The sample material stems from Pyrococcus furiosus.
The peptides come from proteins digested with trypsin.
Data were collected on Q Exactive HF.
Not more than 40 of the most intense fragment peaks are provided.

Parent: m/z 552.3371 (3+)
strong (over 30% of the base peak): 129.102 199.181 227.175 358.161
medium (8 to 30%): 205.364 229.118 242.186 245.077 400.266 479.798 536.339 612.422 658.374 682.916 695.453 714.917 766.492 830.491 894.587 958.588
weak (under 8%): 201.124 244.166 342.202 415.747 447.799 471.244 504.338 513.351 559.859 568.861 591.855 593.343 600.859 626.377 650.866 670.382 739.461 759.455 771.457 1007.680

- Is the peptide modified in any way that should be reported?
  Yes. Present: oxidation on M9.

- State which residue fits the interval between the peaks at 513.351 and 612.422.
  A difference of 99.071 is observed; it matches valine (V), residue mass 99.068.

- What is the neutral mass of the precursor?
  Neutral mass = 3 × (m/z − 1.00728) = 1653.989 Da.

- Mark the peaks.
  y2 +PK: 244.166
y3 +R: 400.266
y4 +I: 513.351
y5 +V: 612.422
y6 +M(ox): 759.455
y7 +A: 830.491
y7²⁺: 415.747
y8 +K: 958.588
y8²⁺: 479.798
y9²⁺ +L: 536.339
y10²⁺ +E: 600.859
y11²⁺ +D: 658.374
y12²⁺ +L: 714.917
y13²⁺ +L: 771.457
b2 +LL: 227.175
y1-H2O: 129.102
y6-CH4SO: 695.453
y7-CH4SO: 766.492
y8-CH4SO: 894.587
y8-CH4SO²⁺: 447.799
y9-CH4SO²⁺: 504.338
y10-CH4SO²⁺: 568.861
y10-H2O²⁺: 591.855
y11-CH4SO²⁺: 626.377
y12-CH4SO²⁺: 682.916
y13-CH4SO²⁺: 739.461
a2: 199.181
internal-LD-CO: 201.124
internal-LD: 229.118
internal-LK: 242.186
internal-DE: 245.077
internal-LLD: 342.202
internal-LDE: 358.161
internal-LLDE: 471.244

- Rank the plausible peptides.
  LLLDELKAM(ox)VIRPK
Certainty: very high

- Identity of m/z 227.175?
  m/z: 227.175 | Ion: b2 | Description: the first 2 residues (LL), charge 1+

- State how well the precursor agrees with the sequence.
  The expected m/z is 552.3357, making the error +2.6 ppm.

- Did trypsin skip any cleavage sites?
  The chain stayed uncut after K7, which makes 1.